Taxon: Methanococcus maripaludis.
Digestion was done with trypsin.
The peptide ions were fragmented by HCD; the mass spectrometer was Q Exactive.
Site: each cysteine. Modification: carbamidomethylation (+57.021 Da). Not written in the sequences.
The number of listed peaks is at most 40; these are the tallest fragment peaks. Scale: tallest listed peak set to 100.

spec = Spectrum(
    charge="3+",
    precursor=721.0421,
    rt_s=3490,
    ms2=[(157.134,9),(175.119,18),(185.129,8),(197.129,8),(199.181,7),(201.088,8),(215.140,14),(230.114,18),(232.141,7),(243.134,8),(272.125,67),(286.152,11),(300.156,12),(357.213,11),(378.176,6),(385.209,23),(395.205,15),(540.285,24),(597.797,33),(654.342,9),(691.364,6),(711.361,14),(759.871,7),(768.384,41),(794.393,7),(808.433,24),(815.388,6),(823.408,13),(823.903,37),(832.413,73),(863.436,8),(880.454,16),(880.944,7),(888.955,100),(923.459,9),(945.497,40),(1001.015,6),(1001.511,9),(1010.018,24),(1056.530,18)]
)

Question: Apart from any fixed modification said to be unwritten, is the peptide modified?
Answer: Yes, it is modified: deamidation on N10.

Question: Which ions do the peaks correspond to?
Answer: {"y1": 175.119, "y2": 232.141, "y3": 395.205, "y7": 808.433, "y8": 923.459, "y9++": 540.285, "y10++": 597.797, "y11++": 654.342, "y12++": 711.361, "y13++": 768.384, "y14++": 832.413, "y15++": 888.955, "y16++": 945.497, "y17++": 1010.018, "b3": 272.125, "b4": 385.209, "y3-NH3": 378.176, "y13-NH3++": 759.871, "y14-H2O++": 823.408, "y14-NH3++": 823.903, "y17-H2O++": 1001.015, "y17-NH3++": 1001.511, "a4": 357.213, "internal-AE": 201.088, "internal-EI-CO": 215.140, "internal-EI": 243.134}

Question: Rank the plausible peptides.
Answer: AAEIIQNNLN[Deamidated]RDSNVIYGR
Match confidence: secure

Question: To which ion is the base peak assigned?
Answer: The peak at m/z 888.955 comes from y15++, that is, the last 15 residues (IQNNLNRDSNVIYGR), charge 2+.